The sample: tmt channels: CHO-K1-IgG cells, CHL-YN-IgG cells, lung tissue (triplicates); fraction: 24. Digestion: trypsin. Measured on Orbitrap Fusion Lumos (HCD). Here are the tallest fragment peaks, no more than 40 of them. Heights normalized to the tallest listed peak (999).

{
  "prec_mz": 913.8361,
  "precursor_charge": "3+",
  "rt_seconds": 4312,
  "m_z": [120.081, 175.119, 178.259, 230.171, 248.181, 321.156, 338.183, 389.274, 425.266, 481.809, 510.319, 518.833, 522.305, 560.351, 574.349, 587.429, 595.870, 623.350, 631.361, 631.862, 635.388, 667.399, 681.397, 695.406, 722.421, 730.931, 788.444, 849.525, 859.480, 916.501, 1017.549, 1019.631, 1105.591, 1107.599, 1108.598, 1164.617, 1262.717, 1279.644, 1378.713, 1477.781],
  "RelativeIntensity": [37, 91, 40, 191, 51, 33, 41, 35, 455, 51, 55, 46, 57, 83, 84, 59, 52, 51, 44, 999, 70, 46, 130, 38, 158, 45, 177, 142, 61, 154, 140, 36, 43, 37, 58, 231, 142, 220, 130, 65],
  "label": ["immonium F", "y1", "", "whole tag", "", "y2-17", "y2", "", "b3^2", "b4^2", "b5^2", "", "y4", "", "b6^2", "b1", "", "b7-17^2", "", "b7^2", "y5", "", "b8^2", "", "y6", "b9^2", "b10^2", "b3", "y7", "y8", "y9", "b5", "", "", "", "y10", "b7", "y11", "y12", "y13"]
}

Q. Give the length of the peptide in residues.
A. The peptide is 20 residues long.

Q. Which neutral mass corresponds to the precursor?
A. The value is 2738.486 Da, the product of (m/z − 1.00728) and 3.

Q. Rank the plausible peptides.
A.
- [+229.1629]-K[+229.1629]FDLGQDVVDFTGHSLALYR	0.99

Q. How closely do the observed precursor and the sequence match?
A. Calculation gives m/z 913.8339, hence an error of +2.5 ppm.

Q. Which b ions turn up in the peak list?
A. b1, b3, b4, b5, b6, b7, b8, b9 and b10.

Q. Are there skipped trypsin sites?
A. The number of missed sites is 1: after K1.